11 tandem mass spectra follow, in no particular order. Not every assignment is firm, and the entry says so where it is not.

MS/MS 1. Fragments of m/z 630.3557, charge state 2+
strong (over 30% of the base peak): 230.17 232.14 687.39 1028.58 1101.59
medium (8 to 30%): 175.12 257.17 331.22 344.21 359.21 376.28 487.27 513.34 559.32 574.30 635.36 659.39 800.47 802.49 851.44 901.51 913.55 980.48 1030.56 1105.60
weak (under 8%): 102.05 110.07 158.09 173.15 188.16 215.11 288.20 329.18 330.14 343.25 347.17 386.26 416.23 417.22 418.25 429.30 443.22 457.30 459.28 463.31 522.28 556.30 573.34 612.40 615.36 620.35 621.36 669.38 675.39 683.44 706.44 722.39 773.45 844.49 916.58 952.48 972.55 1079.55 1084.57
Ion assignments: 102.05 -> E immonium; 158.09 -> y1-NH3; 175.12 -> y1; 215.11 -> y2-NH3; 230.17 -> whole tag; 232.14 -> y2; 329.18 -> internal GASI; 330.14 -> y3-NH3; 331.22 -> a1; 347.17 -> y3; 359.21 -> b1; 416.23 -> b2; 443.22 -> y4-NH3; 459.28 -> a3; 487.27 -> b3; 556.30 -> b4-H2O; 573.34 -> y5; 574.30 -> b4; 621.36 -> prec-H2O++; 659.39 -> a5; 669.38 -> b5-H2O; 687.39 -> b5; 773.45 -> y7; 800.47 -> b6; 844.49 -> y8; 901.51 -> y9; 913.55 -> b7; 1028.58 -> b8
First choice: [+229.1629]-EGASILLDGR (90%)
Modified residues: a TMT 6/10/11-plex tag on the N-terminus
Intensity explained: 59%
Neutral mass: 1258.697 Da

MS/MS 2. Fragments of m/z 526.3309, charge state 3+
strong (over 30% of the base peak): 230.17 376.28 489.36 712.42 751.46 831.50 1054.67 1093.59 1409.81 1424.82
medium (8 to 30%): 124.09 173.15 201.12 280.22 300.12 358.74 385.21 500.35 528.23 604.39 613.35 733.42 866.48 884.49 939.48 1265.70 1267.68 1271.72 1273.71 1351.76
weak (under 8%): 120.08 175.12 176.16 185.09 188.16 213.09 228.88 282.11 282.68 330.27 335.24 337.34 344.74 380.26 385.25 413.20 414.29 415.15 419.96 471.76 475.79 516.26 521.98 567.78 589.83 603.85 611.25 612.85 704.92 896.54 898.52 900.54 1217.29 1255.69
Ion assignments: none
First choice: no reliable match
Neutral mass: 1575.971 Da

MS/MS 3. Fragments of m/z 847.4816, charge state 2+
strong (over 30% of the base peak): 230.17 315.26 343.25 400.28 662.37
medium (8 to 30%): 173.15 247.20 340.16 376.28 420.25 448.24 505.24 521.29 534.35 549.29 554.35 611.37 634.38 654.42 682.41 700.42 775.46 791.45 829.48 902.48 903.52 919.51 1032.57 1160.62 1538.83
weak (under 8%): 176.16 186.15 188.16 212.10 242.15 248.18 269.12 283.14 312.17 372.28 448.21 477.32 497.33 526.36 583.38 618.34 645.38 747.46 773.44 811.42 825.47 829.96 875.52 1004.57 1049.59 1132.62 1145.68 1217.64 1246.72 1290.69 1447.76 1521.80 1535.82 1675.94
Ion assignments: none
First choice: no confident match
Neutral mass: 1692.949 Da

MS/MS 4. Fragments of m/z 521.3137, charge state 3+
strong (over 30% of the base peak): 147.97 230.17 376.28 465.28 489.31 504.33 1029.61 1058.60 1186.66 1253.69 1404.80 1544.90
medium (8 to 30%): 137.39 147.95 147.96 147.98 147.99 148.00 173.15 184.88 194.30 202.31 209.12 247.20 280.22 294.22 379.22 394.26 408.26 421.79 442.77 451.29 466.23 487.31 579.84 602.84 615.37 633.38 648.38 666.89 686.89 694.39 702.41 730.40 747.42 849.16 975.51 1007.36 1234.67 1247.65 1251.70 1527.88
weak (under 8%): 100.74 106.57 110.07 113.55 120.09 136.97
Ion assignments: 230.17 -> whole tag; 294.22 -> b1++; 376.28 -> y1; 408.26 -> b3++; 465.28 -> b4++; 487.31 -> y2-NH3; 504.33 -> y2; 615.37 -> y3-H2O; 633.38 -> y3; 730.40 -> y4-NH3; 747.42 -> y4; 975.51 -> y6; 1058.60 -> b5; 1186.66 -> b6
First choice: [+229.1629]-K[+229.1629]NNNEQK[+229.1629] (85%)
Modified residues: a TMT 6/10/11-plex tag on the N-terminus, a TMT 6/10/11-plex tag on K1 and a TMT 6/10/11-plex tag on K7
Intensity explained: 33%
Neutral mass: 1560.919 Da

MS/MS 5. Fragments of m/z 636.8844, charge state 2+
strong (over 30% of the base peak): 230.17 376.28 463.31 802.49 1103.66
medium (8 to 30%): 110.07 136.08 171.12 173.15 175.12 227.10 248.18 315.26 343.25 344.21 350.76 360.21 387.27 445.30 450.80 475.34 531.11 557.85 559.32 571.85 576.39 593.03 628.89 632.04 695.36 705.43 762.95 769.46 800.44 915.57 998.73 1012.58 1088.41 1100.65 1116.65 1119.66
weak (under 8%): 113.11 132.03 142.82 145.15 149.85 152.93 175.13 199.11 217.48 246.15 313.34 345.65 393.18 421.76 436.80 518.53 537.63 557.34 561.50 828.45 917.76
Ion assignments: none
First choice: unassigned
Neutral mass: 1271.754 Da

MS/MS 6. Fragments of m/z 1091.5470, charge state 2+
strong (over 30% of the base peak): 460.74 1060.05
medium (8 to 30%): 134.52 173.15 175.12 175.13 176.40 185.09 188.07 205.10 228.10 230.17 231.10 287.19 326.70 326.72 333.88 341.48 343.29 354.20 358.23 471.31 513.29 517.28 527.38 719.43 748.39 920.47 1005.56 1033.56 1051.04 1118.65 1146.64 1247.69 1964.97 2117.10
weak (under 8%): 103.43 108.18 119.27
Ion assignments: none
First choice: none found
Neutral mass: 2181.079 Da

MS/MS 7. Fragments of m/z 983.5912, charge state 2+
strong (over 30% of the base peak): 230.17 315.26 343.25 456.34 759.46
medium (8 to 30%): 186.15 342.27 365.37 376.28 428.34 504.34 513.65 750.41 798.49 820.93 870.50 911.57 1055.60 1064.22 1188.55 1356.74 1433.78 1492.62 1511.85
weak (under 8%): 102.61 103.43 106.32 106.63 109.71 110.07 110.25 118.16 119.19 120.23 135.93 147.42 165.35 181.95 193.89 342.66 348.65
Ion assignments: 230.17 -> whole tag; 315.26 -> a1; 343.25 -> b1; 376.28 -> y1; 428.34 -> a2; 456.34 -> b2; 504.34 -> y2; 759.46 -> y5; 798.49 -> b6; 870.50 -> y6-NH3; 911.57 -> b7; 1055.60 -> y8
First choice: [+229.1629]-LLPSGTLPAQPGTQK[+229.1629] (95%)
Modified residues: a TMT 6/10/11-plex tag on the N-terminus and a TMT 6/10/11-plex tag on K15
Intensity explained: 68%
Neutral mass: 1965.168 Da

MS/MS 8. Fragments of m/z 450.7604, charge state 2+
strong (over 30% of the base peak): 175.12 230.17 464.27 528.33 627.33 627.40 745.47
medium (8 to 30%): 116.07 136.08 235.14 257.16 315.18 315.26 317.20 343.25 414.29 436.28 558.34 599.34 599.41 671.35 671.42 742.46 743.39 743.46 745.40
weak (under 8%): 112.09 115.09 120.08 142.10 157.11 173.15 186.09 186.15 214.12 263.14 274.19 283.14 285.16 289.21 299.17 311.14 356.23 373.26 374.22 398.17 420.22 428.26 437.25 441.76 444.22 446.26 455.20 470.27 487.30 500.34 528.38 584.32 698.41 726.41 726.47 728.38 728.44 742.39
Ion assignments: none
First choice: not identified
Neutral mass: 899.506 Da

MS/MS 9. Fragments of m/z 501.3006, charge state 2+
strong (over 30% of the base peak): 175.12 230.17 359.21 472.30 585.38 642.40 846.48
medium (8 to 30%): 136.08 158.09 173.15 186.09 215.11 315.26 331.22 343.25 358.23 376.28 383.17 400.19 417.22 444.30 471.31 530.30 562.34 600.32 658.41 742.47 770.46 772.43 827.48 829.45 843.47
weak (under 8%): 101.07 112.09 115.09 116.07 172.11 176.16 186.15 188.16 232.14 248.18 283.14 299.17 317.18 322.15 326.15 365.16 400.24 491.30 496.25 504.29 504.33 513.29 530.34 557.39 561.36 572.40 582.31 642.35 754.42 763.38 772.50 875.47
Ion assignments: 101.07 -> Q immonium; 112.09 -> R-NH3 immonium; 158.09 -> y1-NH3; 175.12 -> y1; 215.11 -> y2-NH3; 230.17 -> whole tag; 232.14 -> y2; 299.17 -> internal LGQ; 331.22 -> a1; 359.21 -> b1; 400.19 -> y4-NH3; 417.22 -> y4; 444.30 -> a2; 472.30 -> b2; 530.30 -> y5; 557.39 -> a3; 585.38 -> b3; 642.40 -> b4; 742.47 -> a5; 770.46 -> b5; 827.48 -> b6
First choice: [+229.1629]-ELLGQGR (75%)
Neutral mass: 1000.587 Da

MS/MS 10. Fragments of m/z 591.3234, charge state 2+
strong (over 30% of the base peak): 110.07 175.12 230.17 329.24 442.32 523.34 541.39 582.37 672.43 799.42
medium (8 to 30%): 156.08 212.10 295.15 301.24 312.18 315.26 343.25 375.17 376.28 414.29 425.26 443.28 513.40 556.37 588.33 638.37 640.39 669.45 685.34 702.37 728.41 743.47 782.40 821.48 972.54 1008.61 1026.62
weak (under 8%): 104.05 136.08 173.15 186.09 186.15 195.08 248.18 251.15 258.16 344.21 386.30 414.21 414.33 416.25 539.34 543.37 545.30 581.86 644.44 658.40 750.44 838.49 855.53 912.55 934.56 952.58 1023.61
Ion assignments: none
First choice: none found
Neutral mass: 1180.632 Da

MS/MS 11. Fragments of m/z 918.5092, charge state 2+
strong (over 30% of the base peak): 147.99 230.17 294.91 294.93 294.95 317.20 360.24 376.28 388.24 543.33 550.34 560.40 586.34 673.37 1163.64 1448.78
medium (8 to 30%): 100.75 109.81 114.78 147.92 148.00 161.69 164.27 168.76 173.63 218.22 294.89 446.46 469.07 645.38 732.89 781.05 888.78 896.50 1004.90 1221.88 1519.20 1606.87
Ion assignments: 230.17 -> whole tag; 317.20 -> b1; 360.24 -> a2; 376.28 -> y1; 388.24 -> b2; 550.34 -> y3; 586.34 -> b4; 645.38 -> a5; 673.37 -> b5; 1163.64 -> y9; 1448.78 -> y12
First choice: [+229.1629]-SAPTSPTTTNVSSK[+229.1629] (85%)
Modified residues: a TMT 6/10/11-plex tag on the N-terminus and a TMT 6/10/11-plex tag on K14
Intensity explained: 48%
Neutral mass: 1835.004 Da

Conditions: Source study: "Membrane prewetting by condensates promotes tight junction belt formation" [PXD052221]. Species: Canis lupus familiaris. Digestion of the proteins employed trypsin. Instrument for these spectra: Orbitrap Fusion Lumos.